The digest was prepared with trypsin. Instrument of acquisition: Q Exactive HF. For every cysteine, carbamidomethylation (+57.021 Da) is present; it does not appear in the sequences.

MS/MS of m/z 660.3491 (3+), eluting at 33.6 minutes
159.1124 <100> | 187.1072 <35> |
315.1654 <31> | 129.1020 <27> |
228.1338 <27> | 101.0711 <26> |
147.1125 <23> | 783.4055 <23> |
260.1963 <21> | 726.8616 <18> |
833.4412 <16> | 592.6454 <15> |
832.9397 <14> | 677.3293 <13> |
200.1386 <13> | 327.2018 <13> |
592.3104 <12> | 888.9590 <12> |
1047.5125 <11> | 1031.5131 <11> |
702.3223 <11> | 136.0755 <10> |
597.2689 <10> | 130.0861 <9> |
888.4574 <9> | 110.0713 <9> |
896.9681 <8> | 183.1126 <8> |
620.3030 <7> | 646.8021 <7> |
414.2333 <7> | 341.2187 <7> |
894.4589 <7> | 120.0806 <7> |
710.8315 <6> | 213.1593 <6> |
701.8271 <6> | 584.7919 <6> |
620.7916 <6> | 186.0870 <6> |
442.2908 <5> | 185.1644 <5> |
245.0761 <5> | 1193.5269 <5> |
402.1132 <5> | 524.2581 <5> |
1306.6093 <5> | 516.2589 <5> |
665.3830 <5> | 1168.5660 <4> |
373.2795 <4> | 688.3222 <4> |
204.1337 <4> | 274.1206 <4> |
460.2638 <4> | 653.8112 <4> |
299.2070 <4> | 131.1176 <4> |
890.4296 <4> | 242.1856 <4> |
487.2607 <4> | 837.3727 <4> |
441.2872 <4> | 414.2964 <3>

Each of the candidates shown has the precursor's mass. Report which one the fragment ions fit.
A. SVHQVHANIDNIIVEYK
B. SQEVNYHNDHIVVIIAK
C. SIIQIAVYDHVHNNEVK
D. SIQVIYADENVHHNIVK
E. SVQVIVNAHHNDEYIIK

Answer: E, SVQVIVNAHHNDEYIIK. b and y ion matches: 3 for A, 1 for B, 2 for C, 1 for D and 18 for E.

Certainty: 99%
Ion assignments:
immonium Q 101.0711
immonium H 110.0713
y1-H2O 129.1020
y1-NH3 130.0861
immonium Y 136.0755
y1 147.1125
a2 159.1124
int(VI-CO) 185.1644
int(NA) 186.0870
b2 187.1072
int(VQ-CO) 200.1386
int(VI) 213.1593
int(VQ) 228.1338
y2-H2O 242.1856
int(DE) 245.0761
y2 260.1963
b3 315.1654
int(VQV) 327.2018
int(QVI) 341.2187
y3 373.2795
b4 414.2333
y8 2+ 516.2589
y9 2+ 584.7919
y10 2+ 620.3030
y5 665.3830
y11 2+ 677.3293
y12 2+ 726.8616
y13 2+ 783.4055
y14 2+ 832.9397
y14 2+ isotope 833.4412
y15-NH3 2+ 888.4574
y15-NH3 2+ isotope 888.9590
y7 894.4589
y15 2+ 896.9681
y8 1031.5131
y9 1168.5660